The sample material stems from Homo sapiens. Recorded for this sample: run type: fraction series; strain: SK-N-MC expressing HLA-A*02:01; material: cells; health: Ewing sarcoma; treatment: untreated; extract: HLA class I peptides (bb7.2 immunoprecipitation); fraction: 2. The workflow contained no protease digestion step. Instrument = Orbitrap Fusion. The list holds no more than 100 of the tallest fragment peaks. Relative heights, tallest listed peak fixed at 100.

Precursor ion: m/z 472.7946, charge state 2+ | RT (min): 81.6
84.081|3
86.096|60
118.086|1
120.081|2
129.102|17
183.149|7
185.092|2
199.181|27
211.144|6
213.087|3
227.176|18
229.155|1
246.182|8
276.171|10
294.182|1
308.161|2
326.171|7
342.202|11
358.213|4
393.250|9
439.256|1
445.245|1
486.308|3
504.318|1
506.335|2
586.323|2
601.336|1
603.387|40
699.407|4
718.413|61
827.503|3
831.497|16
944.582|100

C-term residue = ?
The residue is valine (V).

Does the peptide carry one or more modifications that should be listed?
Negative.

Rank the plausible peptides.
ILDPIFKV
Match confidence: very high

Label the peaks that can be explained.
84.08 is imm. K-17, 86.10 is imm. L/I, 118.09 is y1, 120.08 is imm. F, 183.15 is int(PI-28), 185.09 is int(DP-28), 199.18 is a2, 211.14 is int(PI), 213.09 is int(DP), 227.18 is b2, 229.16 is y2-17, 246.18 is y2, 276.17 is int(FK), 326.17 is int(LDP), 342.20 is b3, 358.21 is int(PIF), 393.25 is y3, 439.26 is b4, 486.31 is int(PIFK), 506.34 is y4, 603.39 is y5, 699.41 is b6, 718.41 is y6, 827.50 is b7, 831.50 is y7, 944.58 is parent